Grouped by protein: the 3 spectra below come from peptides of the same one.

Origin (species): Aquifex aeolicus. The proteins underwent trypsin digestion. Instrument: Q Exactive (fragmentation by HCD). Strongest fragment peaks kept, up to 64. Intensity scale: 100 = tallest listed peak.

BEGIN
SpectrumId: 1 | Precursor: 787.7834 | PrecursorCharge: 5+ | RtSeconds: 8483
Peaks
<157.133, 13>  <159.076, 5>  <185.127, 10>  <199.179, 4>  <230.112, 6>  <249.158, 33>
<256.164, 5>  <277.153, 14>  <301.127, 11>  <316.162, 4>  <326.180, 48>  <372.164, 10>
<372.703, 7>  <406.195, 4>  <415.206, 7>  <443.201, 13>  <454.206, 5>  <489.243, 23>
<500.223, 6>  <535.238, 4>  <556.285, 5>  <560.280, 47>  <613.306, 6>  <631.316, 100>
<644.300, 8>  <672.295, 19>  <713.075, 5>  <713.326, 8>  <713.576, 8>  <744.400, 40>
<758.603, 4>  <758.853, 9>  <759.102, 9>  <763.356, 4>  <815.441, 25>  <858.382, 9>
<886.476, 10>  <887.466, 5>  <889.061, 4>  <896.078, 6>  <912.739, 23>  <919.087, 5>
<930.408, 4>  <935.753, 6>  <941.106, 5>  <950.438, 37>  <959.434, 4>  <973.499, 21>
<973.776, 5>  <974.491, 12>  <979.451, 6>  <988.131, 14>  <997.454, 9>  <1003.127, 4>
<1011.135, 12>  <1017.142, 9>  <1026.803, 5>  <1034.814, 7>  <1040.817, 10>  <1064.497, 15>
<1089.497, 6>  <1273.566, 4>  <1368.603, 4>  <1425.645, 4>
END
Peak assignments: 326.18 [y3 +HGL], 489.24 [y4 +Y], 560.28 [y5 +A], 631.32 [y6 +A], 316.16 [y6++], 744.40 [y7 +I], 372.70 [y7++], 815.44 [y8 +A], 886.48 [y9 +A], 973.50 [y10 +S], 277.15 [b2 +YL], 406.20 [b3 +E], 535.24 [b4 +E], 672.30 [b5 +H], 997.45 [b8 +PEV], 1273.57 [b10 +FE], 889.06 [b21+++], 1368.60 [b22++ +A], 912.74 [b22+++], 950.44 [b23+++ +L], 988.13 [b24+++ +I], 1017.14 [b25+++ +S], 1040.82 [b26+++ +A], 1064.50 [b27+++ +A], 979.45 [b8-H2O], 249.16 [a2], 644.30 [a5], 157.13 [int(AL-CO)], 159.08 [int(SA)], 185.13 [int(AL)], 230.11 [int(SAA)], 256.16 [int(AAL)], 301.13 [int(YH)], 372.16 [int(AYH)], 443.20 [int(AAYH)]
Peptide call: YLEEHPEVFEYEEHKDKEDFAALISAAIAAYHGL - confident, 99%

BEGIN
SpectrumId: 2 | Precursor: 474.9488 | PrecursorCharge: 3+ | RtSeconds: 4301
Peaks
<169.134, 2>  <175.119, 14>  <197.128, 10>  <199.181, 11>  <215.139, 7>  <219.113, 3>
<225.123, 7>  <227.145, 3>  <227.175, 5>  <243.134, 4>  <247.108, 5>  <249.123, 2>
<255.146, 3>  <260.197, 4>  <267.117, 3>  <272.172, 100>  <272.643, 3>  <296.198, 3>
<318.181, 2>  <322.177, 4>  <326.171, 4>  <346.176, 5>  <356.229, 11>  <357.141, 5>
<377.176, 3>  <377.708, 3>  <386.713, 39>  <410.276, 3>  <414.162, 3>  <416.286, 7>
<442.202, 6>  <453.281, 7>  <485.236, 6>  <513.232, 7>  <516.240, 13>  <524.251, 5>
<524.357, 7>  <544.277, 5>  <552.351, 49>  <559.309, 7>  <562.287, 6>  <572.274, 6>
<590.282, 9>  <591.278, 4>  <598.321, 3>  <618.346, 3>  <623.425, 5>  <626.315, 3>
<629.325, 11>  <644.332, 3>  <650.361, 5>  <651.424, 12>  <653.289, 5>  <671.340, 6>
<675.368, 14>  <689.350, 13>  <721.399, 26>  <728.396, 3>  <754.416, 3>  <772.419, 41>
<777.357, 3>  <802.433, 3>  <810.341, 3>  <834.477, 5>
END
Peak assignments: 260.20 [y2 +LK], 416.29 [y4 +GV], 618.35 [y6 +SD], 675.37 [y7 +G], 772.42 [y8 +P], 386.71 [y8++], 356.23 [b4], 453.28 [b5 +P], 227.15 [b5++], 552.35 [b6 +V], 651.42 [b7 +V], 754.42 [y8-H2O], 377.71 [y8-H2O++], 524.36 [a6], 623.43 [a7], 296.20 [int(VPV)], 357.14 [int(PGSD)], 414.16 [int(PGSDG)], 513.23 [int(PGSDGV)]
Peptide call: KAGVPVVPGSDGVLK - confident, 99%

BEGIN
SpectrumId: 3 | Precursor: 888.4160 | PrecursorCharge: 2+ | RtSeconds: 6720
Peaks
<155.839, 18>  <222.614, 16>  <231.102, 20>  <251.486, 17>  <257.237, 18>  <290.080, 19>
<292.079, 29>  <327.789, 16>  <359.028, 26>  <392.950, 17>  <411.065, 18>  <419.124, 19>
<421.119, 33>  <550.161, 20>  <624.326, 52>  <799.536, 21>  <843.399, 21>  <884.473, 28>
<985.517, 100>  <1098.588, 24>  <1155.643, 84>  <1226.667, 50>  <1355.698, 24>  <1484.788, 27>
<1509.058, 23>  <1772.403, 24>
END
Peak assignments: 624.33 [y5], 884.47 [y7 +FI], 985.52 [y8 +T], 1098.59 [y9 +I], 1155.64 [y10 +G], 1226.67 [y11 +A], 1355.70 [y12 +E], 292.08 [b2 +MC(cam)], 421.12 [b3 +E], 550.16 [b4 +E], 290.08 [int(C(cam)E)], 419.12 [int(C(cam)EE)]
Peptide call: MC(cam)EEAGITFIGPHWK - confident, 99%

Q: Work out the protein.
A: Pyruvate carboxylase n-terminal domain (pycB, O67483).

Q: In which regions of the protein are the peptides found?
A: MCEEAGITFIGPHWK (93-107), KAGVPVVPGSDGVLK (124-138), YLEEHPEVFEYEEHKDKEDFAALISAAIAAYHGL (439-472).

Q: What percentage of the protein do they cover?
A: 64 of the 472 residues, or 14%.